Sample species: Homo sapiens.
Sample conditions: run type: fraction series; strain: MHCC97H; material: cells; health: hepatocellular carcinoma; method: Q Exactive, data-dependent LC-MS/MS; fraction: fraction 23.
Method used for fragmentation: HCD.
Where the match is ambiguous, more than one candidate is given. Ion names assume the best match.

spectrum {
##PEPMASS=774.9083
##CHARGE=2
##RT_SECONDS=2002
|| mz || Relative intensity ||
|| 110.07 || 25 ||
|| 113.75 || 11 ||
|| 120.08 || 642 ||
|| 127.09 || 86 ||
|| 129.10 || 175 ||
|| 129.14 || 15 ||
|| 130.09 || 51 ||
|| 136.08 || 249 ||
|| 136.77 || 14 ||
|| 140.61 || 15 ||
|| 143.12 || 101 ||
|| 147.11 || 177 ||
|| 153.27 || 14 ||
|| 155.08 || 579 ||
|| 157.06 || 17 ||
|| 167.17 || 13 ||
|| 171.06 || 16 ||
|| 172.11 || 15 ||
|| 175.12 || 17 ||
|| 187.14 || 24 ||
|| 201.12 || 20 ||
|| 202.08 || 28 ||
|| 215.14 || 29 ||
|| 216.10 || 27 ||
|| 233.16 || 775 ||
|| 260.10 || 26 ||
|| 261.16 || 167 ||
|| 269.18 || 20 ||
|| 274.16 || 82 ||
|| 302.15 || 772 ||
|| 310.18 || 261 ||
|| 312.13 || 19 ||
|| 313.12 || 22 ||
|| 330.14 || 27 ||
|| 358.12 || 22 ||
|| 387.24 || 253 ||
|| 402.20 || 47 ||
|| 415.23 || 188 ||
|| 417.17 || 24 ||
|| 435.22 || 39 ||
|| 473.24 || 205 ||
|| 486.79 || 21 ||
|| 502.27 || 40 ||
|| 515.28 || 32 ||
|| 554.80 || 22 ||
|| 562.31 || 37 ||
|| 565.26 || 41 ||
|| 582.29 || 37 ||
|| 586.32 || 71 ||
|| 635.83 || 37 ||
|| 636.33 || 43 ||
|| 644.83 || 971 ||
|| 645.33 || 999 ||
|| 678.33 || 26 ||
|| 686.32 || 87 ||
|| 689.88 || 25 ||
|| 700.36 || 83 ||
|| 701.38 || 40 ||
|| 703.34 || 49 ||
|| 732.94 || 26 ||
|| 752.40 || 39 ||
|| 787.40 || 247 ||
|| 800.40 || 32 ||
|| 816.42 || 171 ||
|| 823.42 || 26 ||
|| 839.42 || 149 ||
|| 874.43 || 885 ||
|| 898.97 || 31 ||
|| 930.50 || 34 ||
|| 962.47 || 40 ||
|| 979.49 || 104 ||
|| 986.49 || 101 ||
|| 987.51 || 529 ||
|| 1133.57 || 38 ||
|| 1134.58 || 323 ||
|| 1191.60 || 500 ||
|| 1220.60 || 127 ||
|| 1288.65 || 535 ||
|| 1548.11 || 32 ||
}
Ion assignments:
120.08 imm(F)
127.09 PG-CO internal
129.10 y(1)-H2O
130.09 y(1)-NH3
136.08 imm(Y)
147.11 y(1)
155.08 PG internal
201.12 LS internal
202.08 SN internal
233.16 a(2)
261.16 b(2)
302.15 PGF internal
310.18 y(2)
387.24 a(4)
402.20 LSSN internal
415.23 b(4)
473.24 y(3)
562.31 b(5)
586.32 y(4)
635.83 y(11)-H2O²⁺
636.33 y(11)-H2O²⁺ isotope
644.83 y(11)²⁺
645.33 y(11)²⁺ isotope
700.36 y(5)
701.38 y(12)²⁺
787.40 y(6)
874.43 y(7)
987.51 y(8)
1134.58 y(9)
1191.60 y(10)
1288.65 y(11)
Rank 1: FLPGFLSSNLYYK (secure)
Monoisotopic mass: 1547.8024 Da
Bonds covered: 12 of 12
Neutral mass: 1547.802 Da